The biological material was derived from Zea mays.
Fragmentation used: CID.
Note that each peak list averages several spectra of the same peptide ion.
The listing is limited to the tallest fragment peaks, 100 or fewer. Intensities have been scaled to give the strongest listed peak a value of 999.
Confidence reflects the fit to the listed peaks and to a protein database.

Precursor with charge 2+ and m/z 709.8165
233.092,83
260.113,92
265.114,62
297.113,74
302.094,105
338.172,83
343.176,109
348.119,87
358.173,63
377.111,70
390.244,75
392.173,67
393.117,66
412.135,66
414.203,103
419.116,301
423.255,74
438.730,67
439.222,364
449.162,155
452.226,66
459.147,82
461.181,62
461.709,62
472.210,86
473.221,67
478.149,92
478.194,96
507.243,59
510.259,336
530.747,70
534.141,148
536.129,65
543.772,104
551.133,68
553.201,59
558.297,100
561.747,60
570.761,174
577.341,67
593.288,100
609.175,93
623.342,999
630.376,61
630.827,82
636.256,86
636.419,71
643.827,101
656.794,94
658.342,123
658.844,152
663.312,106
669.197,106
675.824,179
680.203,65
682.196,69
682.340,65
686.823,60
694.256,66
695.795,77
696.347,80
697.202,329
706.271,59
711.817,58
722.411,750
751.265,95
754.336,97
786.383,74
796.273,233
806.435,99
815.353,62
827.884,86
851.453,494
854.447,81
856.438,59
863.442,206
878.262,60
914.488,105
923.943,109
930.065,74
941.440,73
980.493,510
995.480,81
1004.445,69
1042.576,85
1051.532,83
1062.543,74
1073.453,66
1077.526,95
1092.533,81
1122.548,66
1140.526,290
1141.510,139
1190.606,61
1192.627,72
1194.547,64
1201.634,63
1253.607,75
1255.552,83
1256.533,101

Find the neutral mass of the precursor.
Taking the proton mass 1.00728 off the m/z and then multiplying by 2 gives 1417.618 Da.

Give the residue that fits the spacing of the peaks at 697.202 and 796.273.
Spacing 99.071 -> valine (V), residue mass 99.068.

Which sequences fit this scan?
YDC(cam)EEVLATYR - 0.99

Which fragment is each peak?
y2: 338.172
int(C(cam)EE): 419.116
y3: 439.222
y4: 510.259
int(DC(cam)EE): 534.141
y9²⁺: 570.761
y5: 623.342
b5: 697.202
y6: 722.411
b6: 796.273
y7: 851.453
y8: 980.493
y9: 1140.526
y10: 1255.552

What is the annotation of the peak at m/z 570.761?
The annotation at m/z 570.761 is y9²⁺, which stands for the last 9 residues (CEEVLATYR), charge 2+.